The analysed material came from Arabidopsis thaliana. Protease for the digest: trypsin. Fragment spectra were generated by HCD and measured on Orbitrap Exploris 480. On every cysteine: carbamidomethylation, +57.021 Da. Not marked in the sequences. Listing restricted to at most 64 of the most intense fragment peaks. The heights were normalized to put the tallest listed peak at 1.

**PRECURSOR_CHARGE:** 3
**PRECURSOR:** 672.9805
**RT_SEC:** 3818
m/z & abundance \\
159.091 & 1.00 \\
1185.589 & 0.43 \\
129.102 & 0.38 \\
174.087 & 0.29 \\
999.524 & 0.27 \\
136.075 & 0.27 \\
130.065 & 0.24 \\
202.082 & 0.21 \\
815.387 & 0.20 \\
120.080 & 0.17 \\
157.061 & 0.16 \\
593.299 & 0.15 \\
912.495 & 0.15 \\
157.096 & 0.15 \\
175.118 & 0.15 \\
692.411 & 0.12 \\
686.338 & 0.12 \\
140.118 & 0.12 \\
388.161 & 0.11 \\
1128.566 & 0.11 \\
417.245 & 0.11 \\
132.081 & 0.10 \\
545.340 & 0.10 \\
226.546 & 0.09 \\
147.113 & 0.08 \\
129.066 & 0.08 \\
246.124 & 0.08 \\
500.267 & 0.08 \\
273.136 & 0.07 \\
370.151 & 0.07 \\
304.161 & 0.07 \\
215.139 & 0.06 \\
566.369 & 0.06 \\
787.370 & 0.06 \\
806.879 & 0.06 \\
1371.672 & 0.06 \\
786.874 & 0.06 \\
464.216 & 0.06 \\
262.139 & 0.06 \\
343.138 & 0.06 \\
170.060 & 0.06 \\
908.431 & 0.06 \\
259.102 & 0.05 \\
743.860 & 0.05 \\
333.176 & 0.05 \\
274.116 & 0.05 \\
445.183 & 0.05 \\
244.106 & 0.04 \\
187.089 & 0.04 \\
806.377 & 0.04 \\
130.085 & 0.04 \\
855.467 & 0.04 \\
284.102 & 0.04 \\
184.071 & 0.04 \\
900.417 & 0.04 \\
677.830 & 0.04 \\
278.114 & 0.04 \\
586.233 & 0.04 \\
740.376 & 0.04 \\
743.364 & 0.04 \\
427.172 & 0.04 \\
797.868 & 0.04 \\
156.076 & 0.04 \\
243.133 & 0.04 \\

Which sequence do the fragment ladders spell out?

The neutral mass is 2015.920 Da for the 3+ precursor at m/z 672.9805.

y series from the C-terminal end, starting value H2O + H+ (19.018):
y1 175.118: +156.100 = R
y2 304.161: +129.043 = E
y3 417.245: +113.084 = L/I
y4 545.340: +128.095 = K
y5 692.411: +147.071 = F
y6 855.467: +163.056 = Y
y7 912.495: +57.028 = G
y8 999.524: +87.029 = S
y9 1128.566: +129.042 = E
y10 1185.589: +57.023 = G
y11 1371.672: +186.083 = W
Last y ion to whole peptide (MH+): 645.25 = an unread stretch

From the N-terminus, the b series, with one proton (1.007) as its origin:
b2 202.082: +201.075 = a gap that may be N + S (this step gives no order)
b3 388.161: +186.079 = W
b4 445.183: +57.022 = G

Across the two ladders, b 445.183 to the complement of y 1371.672: 201.08 = a gap that may be N + S (this step gives no order)

Reading, N- to C-terminus: [201.075]WG[201.08]WGESGYFKLER (unresolved stretches are given as masses). L stands for leucine or isoleucine, which have the same mass.

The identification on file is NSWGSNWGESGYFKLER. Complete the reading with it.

Gap 201.075 -> NS (201.075)
Gap 201.08 -> SN (201.075)
Whole peptide: calculated 2015.913 Da, measured 2015.920.

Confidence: 0.99
Peak assignments:
mz,ion
120.08,immonium F
136.08,immonium Y
159.09,immonium W
174.09,a2
175.12,y1
184.07,b2-H2O
202.08,b2
215.14,internal LE-CO
243.13,internal LE
244.11,internal WG
246.12,internal SW-CO
259.10,internal GSN
274.12,internal SW
304.16,y2
370.15,b3-H2O
388.16,b3
417.25,y3
427.17,b4-H2O
445.18,b4
500.27,y8++
545.34,y4
593.30,y10++
677.83,y11-NH3++
686.34,y11++
692.41,y5
743.36,y12++
743.86,y12++ isotope
786.87,y13++
787.37,y13++ isotope
806.38,y14-H2O++
806.88,y14-NH3++
815.39,y14++
855.47,y6
908.43,y15++
912.50,y7
999.52,y8
1128.57,y9
1185.59,y10
1371.67,y11